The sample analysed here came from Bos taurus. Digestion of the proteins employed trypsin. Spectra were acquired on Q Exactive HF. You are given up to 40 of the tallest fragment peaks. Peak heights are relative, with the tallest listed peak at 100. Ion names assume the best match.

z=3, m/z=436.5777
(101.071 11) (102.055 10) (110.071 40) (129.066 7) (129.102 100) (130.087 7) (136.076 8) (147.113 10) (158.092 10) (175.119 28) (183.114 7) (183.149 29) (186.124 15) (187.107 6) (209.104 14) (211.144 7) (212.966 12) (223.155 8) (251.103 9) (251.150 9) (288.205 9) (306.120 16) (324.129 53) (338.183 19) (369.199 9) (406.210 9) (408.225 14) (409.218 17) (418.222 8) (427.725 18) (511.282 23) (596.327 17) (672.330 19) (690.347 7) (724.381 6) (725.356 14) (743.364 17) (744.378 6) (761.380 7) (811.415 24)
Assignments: 101.071: Q immonium | 110.071: H immonium | 158.092: y1-17 | 175.119: y1 | 369.199: y3 | 406.210: y8^2 | 511.282: y10^2 | 596.327: y6 | 724.381: y7 | 811.415: y8
Proposed sequence: TGKPISQGGIHGR, probability 99%
Mods: none; Chemical formula: C55H94N20O17; Mass error: +0.5 ppm; Share of listed intensity explained: 27%; Residues the ladder does not order: T1-K3, P4-I5, G8-I10, H11-G12